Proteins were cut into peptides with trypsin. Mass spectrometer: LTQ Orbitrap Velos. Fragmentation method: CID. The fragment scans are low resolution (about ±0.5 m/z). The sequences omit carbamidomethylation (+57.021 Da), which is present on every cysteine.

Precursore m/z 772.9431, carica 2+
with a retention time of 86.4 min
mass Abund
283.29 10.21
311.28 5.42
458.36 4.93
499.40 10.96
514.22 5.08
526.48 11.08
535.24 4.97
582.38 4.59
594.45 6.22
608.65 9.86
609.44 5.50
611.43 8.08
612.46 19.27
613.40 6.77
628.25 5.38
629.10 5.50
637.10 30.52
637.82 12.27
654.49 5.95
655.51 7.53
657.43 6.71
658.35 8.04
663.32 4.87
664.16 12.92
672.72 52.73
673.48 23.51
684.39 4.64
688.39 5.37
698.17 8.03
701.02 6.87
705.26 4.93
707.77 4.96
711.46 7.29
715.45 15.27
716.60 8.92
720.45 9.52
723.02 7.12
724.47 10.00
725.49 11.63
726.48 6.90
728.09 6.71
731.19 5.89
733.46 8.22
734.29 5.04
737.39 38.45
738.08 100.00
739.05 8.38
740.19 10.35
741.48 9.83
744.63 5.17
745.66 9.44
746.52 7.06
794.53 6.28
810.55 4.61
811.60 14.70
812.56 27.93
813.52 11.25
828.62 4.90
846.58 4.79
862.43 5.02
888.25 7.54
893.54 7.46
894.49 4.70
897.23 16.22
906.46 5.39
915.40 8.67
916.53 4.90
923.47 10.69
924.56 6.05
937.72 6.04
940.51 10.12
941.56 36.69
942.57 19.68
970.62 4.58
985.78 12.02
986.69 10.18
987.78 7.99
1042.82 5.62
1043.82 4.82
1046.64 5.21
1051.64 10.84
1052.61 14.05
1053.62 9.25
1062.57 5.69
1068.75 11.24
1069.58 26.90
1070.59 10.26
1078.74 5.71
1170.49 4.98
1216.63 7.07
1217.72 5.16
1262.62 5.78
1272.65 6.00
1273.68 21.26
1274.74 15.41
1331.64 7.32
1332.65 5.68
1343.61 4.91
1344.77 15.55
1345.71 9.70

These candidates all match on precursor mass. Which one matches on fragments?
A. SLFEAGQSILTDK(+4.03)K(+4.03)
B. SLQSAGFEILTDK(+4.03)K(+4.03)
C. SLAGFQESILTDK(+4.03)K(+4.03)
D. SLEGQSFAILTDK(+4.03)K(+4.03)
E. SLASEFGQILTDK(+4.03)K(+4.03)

(C)
The matched b and y ions number 14 for A, 11 for B, 18 for C, 10 for D and 11 for E.

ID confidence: confident
Assignments: {"y2": 283.29, "b4-H2O": 311.28, "y4": 499.40, "y9-H2O++": 526.48, "y5-H2O": 594.45, "y5": 612.46, "y5 iso1": 613.40, "y11++": 637.10, "y12++": 672.72, "y6": 725.49, "y6 iso1": 726.48, "b7": 733.46, "b7 iso1": 734.29, "y7-H2O": 794.53, "y7": 812.56, "y7 iso1": 813.52, "b9-H2O": 915.40, "y8": 941.56, "y8 iso1": 942.57, "b10": 1046.64, "y9-H2O": 1051.64, "y9-NH3": 1052.61, "y9-NH3 iso1": 1053.62, "y9": 1069.58, "y9 iso1": 1070.59, "y10": 1216.63, "y10 iso1": 1217.72, "b12": 1262.62, "y11": 1273.68, "y11 iso1": 1274.74, "y12": 1344.77, "y12 iso1": 1345.71}